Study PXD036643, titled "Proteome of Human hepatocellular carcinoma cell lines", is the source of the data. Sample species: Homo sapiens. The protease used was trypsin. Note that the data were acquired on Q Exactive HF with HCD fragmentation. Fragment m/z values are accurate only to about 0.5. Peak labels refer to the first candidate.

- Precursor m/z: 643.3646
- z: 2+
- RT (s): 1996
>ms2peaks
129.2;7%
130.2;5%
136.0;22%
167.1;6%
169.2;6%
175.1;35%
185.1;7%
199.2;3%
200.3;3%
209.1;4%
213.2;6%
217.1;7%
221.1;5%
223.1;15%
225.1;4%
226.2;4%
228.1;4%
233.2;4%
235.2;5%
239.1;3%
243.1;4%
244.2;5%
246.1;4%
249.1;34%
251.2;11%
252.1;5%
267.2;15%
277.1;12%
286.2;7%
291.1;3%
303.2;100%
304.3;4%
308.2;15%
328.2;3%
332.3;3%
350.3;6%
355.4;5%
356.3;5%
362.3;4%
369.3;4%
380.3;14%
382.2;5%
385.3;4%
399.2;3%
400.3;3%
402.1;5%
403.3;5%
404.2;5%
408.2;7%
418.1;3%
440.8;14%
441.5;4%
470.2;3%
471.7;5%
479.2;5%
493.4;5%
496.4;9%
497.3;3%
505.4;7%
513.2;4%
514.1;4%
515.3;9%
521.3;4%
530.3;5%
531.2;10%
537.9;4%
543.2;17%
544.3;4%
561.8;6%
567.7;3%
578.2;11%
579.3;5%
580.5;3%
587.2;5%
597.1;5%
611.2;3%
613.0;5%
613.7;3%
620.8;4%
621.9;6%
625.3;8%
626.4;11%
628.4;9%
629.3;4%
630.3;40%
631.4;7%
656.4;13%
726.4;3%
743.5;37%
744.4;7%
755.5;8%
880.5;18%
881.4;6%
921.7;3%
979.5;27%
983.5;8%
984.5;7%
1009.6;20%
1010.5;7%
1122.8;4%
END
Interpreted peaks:
175.1	y1
303.2	y2
418.1	y3
531.2	y4
630.3	y5
743.5	y6
880.5	y7
440.8	y7^2
1009.6	y8
277.1	b2
543.2	b4
656.4	b5
755.5	b6
983.5	b8
286.2	y2-NH3
726.4	y6-NH3
496.4	y8-H2O^2
249.1	a2
515.3	a4
628.4	a5
544.3	b4 isotope
631.4	y5 isotope
744.4	y6 isotope
881.4	y7 isotope
1010.5	y8 isotope
Possible peptides:
- YLEHLVIDKR [very strong]
Elemental formula: C59H96N16O16; Precursor error: -3.4 ppm; Intensity explained: 50%; From protein: Transforming growth factor-beta receptor-associated protein 1 (TGFBRAP1, Q8WUH2); Species: Homo sapiens; Precursor neutral mass: 1284.715 Da; Residues whose order the peaks leave open: Y1-L2